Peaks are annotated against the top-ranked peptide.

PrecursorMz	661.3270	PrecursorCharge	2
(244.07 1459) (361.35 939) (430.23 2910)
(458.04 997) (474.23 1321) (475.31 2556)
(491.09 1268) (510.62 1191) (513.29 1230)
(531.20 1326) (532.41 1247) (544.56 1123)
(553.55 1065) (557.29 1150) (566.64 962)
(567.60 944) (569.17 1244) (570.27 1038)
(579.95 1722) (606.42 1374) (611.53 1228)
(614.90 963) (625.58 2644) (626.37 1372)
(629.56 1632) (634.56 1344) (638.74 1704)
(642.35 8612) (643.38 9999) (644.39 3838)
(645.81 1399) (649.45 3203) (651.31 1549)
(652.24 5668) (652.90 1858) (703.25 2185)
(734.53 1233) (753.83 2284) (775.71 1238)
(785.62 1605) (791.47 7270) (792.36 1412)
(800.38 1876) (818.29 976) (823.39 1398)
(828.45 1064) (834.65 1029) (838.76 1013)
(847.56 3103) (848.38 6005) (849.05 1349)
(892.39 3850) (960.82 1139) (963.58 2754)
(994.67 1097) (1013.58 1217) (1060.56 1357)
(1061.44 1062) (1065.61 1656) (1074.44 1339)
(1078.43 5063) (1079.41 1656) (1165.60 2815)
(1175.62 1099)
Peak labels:
361.35,y3 +LTK
475.31,y4 +N
606.42,y5 +M
734.53,y6 +Q
791.47,y7 +G
892.39,y8 +T
963.58,y9 +A
1078.43,y10 +D
1165.60,y11 +S
244.07,b2 +[Carbamidomethyl]-VS
430.23,b4 +DA
531.20,b5 +T
847.56,b8 +GQM
1074.44,b10 +NL
1175.62,b11 +T
1060.56,y10-H2O
513.29,b5-H2O
652.24,precursor-H2O++
792.36,y7 isotope
1061.44,y10-H2O isotope
1079.41,y10 isotope
Top candidate: [Carbamidomethyl]-VSDATGQMNLTK - medium
Neutral mass: 1320.639 Da

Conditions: The sample under study is from Canis lupus familiaris. Recorded for this sample: strain: MDCK; material: extracellular vesicles from conditioned medium; medium: MEM with 5% exosome-depleted FBS; extract: ultracentrifugation pellet, tryptic digest. Proteins were proteolysed with trypsin. Spectrometer: LTQ Orbitrap Elite. MS2 resolution: low (0.5 m/z tolerance).